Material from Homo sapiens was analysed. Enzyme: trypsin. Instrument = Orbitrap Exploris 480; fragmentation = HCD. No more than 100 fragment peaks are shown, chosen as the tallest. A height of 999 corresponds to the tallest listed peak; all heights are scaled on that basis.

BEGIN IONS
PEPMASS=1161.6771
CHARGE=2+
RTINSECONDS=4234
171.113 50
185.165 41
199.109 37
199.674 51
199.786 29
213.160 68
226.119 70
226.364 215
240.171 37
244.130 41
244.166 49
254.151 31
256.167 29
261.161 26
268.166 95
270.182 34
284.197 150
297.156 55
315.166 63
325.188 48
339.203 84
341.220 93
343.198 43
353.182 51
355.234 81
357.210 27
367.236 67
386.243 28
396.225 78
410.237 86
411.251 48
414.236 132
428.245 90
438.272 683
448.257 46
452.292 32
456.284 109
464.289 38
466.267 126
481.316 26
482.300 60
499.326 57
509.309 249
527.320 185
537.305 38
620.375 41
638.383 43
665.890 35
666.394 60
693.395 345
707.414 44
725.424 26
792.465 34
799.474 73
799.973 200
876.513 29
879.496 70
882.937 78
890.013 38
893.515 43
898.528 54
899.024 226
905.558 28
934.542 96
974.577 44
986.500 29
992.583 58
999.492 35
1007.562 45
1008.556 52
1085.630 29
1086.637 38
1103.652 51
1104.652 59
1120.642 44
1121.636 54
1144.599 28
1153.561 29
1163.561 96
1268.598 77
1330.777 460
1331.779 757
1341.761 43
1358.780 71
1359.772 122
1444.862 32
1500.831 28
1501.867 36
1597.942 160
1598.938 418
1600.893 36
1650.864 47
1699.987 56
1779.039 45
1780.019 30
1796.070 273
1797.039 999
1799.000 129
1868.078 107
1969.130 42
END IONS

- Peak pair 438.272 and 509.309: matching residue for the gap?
  The residue mass of alanine (A) is 71.037, which matches the gap of 71.037.

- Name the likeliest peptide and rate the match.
  VLAATAPTPGIPILQSVPSAPPPK, 99%

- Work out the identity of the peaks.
  * 1797.039 = b19-NH3
* 438.272 = y4
* 1330.777 = y13
* 693.395 = y7
* 509.309 = y5
* 527.320 = b6
* 1597.942 = y16
* 284.197 = b3
* 466.267 = internal PTPGI
* 456.284 = b5
* 1868.078 = b20-NH3
* 268.166 = internal PGI
* 341.220 = y3
* 355.234 = b4
* 799.474 = y16^2+
* 879.496 = b10
* 226.119 = internal AAT-H2O
* 213.160 = b2
* 315.166 = internal QSV
* 992.583 = b11
* 499.326 = a6
* 297.156 = internal QSV-H2O
* 898.528 = y18^2+
* 1121.636 = y11 M+1
* 1008.556 = y10 M+1
* 353.182 = internal PTPG
* 171.113 = internal GI
* 244.166 = y2
* 1007.562 = y10
* 707.414 = b8-H2O
* 974.577 = b11-H2O
* 1120.642 = y11
* 244.130 = internal AAT
* 185.165 = a2
* 890.013 = y18-NH3^2+
* 199.109 = internal PT
* 665.890 = y13^2+
* 792.465 = y8
* 452.292 = internal PILQ
* 256.167 = internal LAA
* 725.424 = b8

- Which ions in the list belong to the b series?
  b2, b3, b4, b5, b6, b8, b10 and b11.

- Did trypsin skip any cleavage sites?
  Missed cleavages: none.